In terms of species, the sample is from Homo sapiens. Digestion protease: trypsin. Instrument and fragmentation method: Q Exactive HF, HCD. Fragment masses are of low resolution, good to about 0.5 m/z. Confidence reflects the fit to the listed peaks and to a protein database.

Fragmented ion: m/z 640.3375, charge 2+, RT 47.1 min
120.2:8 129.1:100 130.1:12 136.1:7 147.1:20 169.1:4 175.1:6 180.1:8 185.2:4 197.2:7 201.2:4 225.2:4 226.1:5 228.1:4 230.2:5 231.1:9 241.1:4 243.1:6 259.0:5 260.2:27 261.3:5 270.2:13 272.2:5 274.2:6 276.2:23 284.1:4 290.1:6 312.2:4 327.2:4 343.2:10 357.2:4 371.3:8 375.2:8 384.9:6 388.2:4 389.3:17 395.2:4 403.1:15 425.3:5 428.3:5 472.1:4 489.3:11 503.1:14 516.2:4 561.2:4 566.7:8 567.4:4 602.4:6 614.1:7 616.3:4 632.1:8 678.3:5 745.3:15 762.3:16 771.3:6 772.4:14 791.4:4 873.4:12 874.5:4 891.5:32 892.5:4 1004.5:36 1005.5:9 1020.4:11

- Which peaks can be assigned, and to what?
  y1 +K = 147.1 | y2 +I = 260.2 | y3 +D = 375.2 | y4 +N = 489.3 | y5 +L = 602.4 | y6 +C(+57.02) = 762.3 | y7 +E = 891.5 | y8 +I = 1004.5 | y8^2 = 503.1 | b2 +FK = 276.2 | b3 +I = 389.3 | b5 +EC(+57.02) = 678.3 | b6 +L = 791.4 | b8 +ND = 1020.4 | y1-H2O = 129.1 | y2-NH3 = 243.1 | y3-H2O = 357.2 | y6-NH3 = 745.3 | y7-H2O = 873.4 | b3-H2O = 371.3 | y7 13C = 892.5 | y8 13C = 1005.5

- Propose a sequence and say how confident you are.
  FKIEC(+57.02)LNDIK
Assignment confidence: confident, 99%

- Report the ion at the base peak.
  mz=129.1; ion=y1-H2O; description=the last residue (K), charge 1+ after loss of water

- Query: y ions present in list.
  y1, y2, y3, y4, y5, y6, y7 and y8.